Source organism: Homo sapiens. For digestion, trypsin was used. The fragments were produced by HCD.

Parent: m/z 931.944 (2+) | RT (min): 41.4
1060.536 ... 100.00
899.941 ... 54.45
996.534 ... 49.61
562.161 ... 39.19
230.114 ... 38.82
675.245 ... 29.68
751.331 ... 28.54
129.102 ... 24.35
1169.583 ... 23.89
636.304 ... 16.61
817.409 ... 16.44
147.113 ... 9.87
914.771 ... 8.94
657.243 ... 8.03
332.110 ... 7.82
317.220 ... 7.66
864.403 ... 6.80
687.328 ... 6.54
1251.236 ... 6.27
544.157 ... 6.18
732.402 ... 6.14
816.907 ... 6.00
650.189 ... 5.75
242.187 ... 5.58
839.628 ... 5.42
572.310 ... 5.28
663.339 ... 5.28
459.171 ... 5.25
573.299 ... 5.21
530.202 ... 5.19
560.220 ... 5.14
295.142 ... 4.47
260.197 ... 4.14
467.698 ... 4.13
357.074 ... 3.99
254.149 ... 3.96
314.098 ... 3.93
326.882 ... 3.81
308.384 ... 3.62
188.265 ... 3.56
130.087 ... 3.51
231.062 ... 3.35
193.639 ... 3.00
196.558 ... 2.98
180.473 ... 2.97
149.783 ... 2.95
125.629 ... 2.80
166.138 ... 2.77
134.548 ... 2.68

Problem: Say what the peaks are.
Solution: 147.113 y1, 260.197 y2, 317.220 y3, 636.304 y6, 751.331 y7, 864.403 y8, 1060.536 y10, 816.907 y15++, 231.062 b2, 562.161 b5, 675.245 b6, 129.102 y1-H2O, 130.087 y1-NH3, 242.187 y2-H2O, 687.328 y7-CH4SO, 996.534 y10-CH4SO, 544.157 b5-H2O, 657.243 b6-H2O, 899.941 precursor-CH4SO++, 314.098 int(DSE-H2O), 332.110 int(DSE)

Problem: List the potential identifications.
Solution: DDSEDLKPVIDGM[Oxidation]DGIK
Match probability: 99%
Could also be: none

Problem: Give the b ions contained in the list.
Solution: b2, b5 and b6.

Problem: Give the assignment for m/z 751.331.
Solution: Identity of m/z 751.331: y7 - the last 7 residues (DGMDGIK), charge 1+.